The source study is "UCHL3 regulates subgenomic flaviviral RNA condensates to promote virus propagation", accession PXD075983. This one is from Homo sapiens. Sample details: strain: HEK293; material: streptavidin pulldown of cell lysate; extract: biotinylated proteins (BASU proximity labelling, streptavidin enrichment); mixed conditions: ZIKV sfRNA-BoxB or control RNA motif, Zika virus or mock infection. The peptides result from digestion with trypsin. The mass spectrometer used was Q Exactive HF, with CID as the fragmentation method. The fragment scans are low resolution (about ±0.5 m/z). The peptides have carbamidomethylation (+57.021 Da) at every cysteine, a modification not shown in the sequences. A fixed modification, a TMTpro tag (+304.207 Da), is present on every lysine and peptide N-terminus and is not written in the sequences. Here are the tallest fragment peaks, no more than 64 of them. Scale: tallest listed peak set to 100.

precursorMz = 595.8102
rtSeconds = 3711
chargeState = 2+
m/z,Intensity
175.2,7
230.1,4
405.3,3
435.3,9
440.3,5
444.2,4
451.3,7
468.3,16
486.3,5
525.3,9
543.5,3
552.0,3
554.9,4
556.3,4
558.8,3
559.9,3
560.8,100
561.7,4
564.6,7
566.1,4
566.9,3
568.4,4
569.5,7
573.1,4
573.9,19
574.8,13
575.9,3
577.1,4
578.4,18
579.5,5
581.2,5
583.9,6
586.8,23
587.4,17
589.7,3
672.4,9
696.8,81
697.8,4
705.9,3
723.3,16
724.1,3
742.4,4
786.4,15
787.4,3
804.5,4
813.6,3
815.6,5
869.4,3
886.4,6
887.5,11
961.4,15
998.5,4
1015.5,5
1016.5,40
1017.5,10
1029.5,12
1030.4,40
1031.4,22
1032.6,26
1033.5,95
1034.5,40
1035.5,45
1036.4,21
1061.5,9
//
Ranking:
1) YGFNTER 0.98
Mods: only the fixed ones; Formula: C47[13C]7H80N12[15N]2O16; Calculated mass: 1189.6052 Da; Matched intensity: 20%; Bonds covered: 6 of 6; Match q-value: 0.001; Protein: Putative ATP-dependent RNA helicase DHX57 (DHX57, Q6P158); Protein positions: 192-198; Species: Homo sapiens; Precursor neutral mass: 1189.606 Da
Assigned peaks:
y1 175.2
y3 405.3
y6 723.3
b1 468.3
b2 525.3
b3 672.4
b4 786.4
b5 887.5
b6 1016.5
b5-H2O 869.4
b6-H2O 998.5
a1 440.3
p-H2O^2 586.8
y6 13C 724.1
b4 13C 787.4
b6 13C 1017.5